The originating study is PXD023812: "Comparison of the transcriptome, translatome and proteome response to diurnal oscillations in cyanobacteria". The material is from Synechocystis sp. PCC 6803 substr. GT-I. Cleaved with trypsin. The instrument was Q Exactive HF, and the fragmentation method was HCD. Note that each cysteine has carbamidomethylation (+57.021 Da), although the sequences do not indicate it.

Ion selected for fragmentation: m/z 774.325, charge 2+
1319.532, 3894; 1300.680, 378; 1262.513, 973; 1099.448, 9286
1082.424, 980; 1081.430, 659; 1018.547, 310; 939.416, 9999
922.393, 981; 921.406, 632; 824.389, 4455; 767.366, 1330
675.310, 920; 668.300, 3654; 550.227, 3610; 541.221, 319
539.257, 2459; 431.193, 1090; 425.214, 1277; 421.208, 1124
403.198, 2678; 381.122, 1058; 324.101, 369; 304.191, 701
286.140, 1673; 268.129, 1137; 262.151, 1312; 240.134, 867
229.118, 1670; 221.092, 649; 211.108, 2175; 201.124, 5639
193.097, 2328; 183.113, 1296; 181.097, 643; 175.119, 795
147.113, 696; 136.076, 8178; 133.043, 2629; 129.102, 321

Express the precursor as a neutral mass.
Mass (neutral) 1546.635 Da, computed as (m/z − 1.00728) × 2.

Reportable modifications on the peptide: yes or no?
Modified: yes (deamidation on N6).

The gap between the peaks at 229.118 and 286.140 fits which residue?
Difference 57.022, in line with glycine (G) (residue mass 57.021).

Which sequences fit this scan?
EVGYCN[Deamidated]GVENYSR, probability 0.99

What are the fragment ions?
175.12 y1 | 262.15 y2 | 425.21 y3 | 539.26 y4 | 668.30 y5 | 767.37 y6 | 824.39 y7 | 939.42 y8 | 1099.45 y9 | 550.23 y9(2+) | 1262.51 y10 | 1319.53 y11 | 229.12 b2 | 286.14 b3 | 921.41 y8-H2O | 922.39 y8-NH3 | 1081.43 y9-H2O | 1082.42 y9-NH3 | 541.22 y9-H2O(2+) | 211.11 b2-H2O | 268.13 b3-H2O | 431.19 b4-H2O | 201.12 a2 | 193.10 internal GY-CO | 221.09 internal GY | 324.10 internal YC | 381.12 internal GYC | 133.04 imm(C(cam)) | 136.08 imm(Y)